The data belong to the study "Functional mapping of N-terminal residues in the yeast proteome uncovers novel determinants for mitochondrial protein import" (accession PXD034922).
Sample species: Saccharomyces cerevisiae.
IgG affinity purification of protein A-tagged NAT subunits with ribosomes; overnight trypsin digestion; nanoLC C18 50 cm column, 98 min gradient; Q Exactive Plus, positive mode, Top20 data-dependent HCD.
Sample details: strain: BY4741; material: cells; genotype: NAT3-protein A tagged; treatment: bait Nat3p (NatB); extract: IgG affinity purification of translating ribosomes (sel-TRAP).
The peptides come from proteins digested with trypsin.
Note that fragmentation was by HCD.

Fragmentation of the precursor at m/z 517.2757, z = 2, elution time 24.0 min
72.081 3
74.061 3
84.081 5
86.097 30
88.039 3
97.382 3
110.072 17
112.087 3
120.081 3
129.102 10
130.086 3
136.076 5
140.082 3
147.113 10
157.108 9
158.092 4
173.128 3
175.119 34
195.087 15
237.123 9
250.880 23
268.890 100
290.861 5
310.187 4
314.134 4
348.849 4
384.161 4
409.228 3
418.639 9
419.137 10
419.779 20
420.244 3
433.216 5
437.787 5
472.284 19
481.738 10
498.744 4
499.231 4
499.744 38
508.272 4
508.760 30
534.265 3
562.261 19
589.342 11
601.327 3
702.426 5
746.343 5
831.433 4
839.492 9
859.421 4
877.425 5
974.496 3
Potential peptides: {"RFEEPSLR": "confident, 99%"}
Elemental formula: C45H72N14O14; Calculated mass: 1032.5352 Da; Backbone bonds with an ion: 5 of 7; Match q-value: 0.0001; Protein: Vacuolar protein sorting-associated protein 1 (VPS1, P21576); Taxon: Saccharomyces cerevisiae; Measured neutral mass: 1032.537 Da; Order taken from the database: F2-E3, P5-S6
Fragment ions:
72.081 3 ?
74.061 3 ?
84.081 5 ?
86.097 30 Imm-L/I
88.039 3 ?
97.382 3 ?
110.072 17 ?
112.087 3 Imm-R-NH3
120.081 3 Imm-F
129.102 10 ?
130.086 3 ?
136.076 5 ?
140.082 3 ?
147.113 10 ?
157.108 9 y1-H2O+
158.092 4 y1-NH3+
173.128 3 ?
175.119 34 y1+
195.087 15 ?
237.123 9 ?
250.880 23 ?
268.890 100 ?
290.861 5 ?
310.187 4 ?
314.134 4 int(EPS)
348.849 4 ?
384.161 4 ?
409.228 3 ?
418.639 9 ?
419.137 10 ?
419.779 20 ?
420.244 3 ?
433.216 5 b3+
437.787 5 ?
472.284 19 y4+
481.738 10 ?
498.744 4 ?
499.231 4 ?
499.744 38 ?
508.272 4 precursor-H2O++
508.760 30 precursor-NH3++
534.265 3 a4+
562.261 19 b4+
589.342 11 ?
601.327 3 y5+
702.426 5 ?
746.343 5 b6+
831.433 4 a7+
839.492 9 ?
859.421 4 b7+
877.425 5 y7+
974.496 3 ?